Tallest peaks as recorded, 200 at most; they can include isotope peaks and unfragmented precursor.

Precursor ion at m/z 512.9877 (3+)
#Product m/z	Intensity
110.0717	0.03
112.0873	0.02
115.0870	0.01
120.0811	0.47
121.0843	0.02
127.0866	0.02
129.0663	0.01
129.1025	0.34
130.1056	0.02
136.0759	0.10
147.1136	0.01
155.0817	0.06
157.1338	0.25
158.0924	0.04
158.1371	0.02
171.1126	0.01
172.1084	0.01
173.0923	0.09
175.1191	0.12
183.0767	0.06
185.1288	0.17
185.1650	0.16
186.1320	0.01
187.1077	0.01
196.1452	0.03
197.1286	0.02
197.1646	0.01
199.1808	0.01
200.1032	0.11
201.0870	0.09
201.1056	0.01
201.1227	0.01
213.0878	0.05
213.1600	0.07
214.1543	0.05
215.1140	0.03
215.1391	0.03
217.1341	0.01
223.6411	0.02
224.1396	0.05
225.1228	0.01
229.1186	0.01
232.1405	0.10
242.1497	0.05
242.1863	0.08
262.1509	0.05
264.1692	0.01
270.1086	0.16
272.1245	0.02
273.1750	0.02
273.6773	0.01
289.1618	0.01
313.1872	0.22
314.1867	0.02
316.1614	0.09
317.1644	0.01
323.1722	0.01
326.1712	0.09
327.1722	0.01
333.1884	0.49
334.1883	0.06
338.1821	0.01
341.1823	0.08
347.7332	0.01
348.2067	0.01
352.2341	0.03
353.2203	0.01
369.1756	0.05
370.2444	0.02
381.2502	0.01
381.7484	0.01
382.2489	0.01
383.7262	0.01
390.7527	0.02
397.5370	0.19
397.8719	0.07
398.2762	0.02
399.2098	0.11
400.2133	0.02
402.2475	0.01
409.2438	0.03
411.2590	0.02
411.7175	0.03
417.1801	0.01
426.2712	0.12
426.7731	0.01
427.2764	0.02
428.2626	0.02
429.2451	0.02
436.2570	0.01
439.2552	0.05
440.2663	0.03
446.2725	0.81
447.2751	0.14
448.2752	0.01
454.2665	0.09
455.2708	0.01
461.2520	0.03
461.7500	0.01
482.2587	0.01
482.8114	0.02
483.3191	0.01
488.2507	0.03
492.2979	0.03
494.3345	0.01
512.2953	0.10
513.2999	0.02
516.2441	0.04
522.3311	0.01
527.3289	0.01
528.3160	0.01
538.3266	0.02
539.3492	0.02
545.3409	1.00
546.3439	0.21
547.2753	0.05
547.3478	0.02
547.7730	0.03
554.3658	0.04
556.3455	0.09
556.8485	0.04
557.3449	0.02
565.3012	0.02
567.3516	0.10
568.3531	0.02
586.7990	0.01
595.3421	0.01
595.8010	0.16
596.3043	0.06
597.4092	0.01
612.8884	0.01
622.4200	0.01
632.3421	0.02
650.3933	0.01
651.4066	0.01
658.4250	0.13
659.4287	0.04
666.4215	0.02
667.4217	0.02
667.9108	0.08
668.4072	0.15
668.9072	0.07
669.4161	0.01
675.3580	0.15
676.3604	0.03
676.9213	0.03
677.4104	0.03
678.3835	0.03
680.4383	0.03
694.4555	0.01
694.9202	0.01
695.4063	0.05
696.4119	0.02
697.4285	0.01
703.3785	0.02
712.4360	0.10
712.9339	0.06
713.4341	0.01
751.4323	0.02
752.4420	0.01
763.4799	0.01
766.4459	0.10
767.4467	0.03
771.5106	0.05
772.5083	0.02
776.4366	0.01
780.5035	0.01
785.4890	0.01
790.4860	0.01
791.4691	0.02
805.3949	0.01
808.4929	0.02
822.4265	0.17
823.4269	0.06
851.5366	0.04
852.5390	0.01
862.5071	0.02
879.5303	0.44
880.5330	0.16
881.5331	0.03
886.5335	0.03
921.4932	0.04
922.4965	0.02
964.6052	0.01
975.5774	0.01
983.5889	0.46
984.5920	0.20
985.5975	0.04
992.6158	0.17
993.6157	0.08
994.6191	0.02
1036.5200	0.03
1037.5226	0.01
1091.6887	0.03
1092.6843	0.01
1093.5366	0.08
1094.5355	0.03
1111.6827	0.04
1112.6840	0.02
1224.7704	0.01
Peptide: LAQLKPDLIVITGR
Match confidence: 99%
Modifications: none
Calculated monoisotopic mass: 1535.9399 Da
Matched intensity: 66%
Protein match: ABC transporter substrate-binding protein (GPY51_13935, A0A6L9JQ15)
Protein positions: 113-126
Organism: Photorhabdus laumondii
Precursor neutral mass: 1535.941 Da
Order taken from the database: none
Peak annotations:
imm(R-NH3)	112.09
a2	157.13
y1-NH3	158.09
a2 isotope	158.14
AQ-CO internal	172.11
y1	175.12
b2	185.13
IV-CO internal	185.17
b2 isotope	186.13
IT-H2O internal	197.13
AQ internal	200.10
AQ internal isotope	201.11
DL-CO internal	201.12
PD internal	213.09
IV internal	213.16
QL-CO internal	214.15
y2-NH3	215.11
IT internal	215.14
y4^2	223.64
DL internal	229.12
y2	232.14
QL internal	242.15
LK internal	242.19
y5-H2O^2	264.17
y5^2	273.18
y5^2 isotope	273.68
b3	313.19
b3 isotope	314.19
y3-NH3	316.16
y3-NH3 isotope	317.16
PDL internal	326.17
PDL internal isotope	327.17
y3	333.19
y3 isotope	334.19
KPD internal	341.18
QLK internal	370.24
b7^2	383.73
a4	398.28
b4-NH3	409.24
b4	426.27
b4 isotope	427.28
y4-H2O	428.26
y4-NH3	429.25
PDLI internal	439.26
b8^2	440.27
y4	446.27
y4 isotope	447.28
y4 2nd isotope	448.28
LKPD internal	454.27
LKPD internal isotope	455.27
y9^2	492.30
y5-H2O	527.33
y5-NH3	528.32
PDLIV internal	538.33
y5	545.34
y5 isotope	546.34
y5 2nd isotope	547.35
b5	554.37
y10^2	556.35
y10^2 isotope	556.85
y10^2 2nd isotope	557.34
y11^2	612.89
PDLIVI internal	651.41
y6	658.43
y6 isotope	659.43
y12-H2O^2	667.91
y12-NH3^2	668.41
y12-NH3^2 isotope	668.91
y12-NH3^2 2nd isotope	669.42
y12^2	676.92
y13^2	712.44
y13^2 isotope	712.93
y13^2 2nd isotope	713.43
b7	766.45
b7 isotope	767.45
y7	771.51
y7 isotope	772.51
a8	851.54
a8 isotope	852.54
b8-NH3	862.51
b8	879.53
b8 isotope	880.53
b8 2nd isotope	881.53
y8	886.53
y9	983.59
y9 isotope	984.59
y9 2nd isotope	985.60
b9	992.62
b9 isotope	993.62
b9 2nd isotope	994.62
b10	1091.69
b10 isotope	1092.68
y10	1111.68
y10 isotope	1112.68
y11	1224.77
Probably mixed in: EAFPGDVFYLHSR [z=3] - b2 201.09, y2 262.15, y3 399.21, y4 512.30, y5 675.36, y6 822.43, y7 921.49, y8 1036.52, y9 1093.54

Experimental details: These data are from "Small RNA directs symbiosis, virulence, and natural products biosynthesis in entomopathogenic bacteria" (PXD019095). Source species: Photorhabdus laumondii. The enzyme used for digestion was trypsin. Instrument = Q Exactive.